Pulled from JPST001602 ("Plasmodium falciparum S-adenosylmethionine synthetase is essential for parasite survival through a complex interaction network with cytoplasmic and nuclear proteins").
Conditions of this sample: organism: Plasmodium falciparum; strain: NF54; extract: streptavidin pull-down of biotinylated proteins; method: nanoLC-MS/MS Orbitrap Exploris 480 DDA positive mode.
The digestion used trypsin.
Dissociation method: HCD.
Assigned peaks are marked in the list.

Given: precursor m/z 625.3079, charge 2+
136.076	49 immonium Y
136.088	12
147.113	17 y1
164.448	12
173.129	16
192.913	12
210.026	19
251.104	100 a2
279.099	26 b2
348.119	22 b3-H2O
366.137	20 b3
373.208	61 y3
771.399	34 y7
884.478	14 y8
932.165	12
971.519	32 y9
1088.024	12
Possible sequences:
  DYSLGNNLPEK - 0.99
Modifications: none | Theoretical neutral mass: 1248.5986 Da | Matched intensity: 80% | Bond coverage: 5 of 10 | Observed mass: 1248.601 Da | Residues the ladder does not order: D1-Y2, G5-L8, P9-E10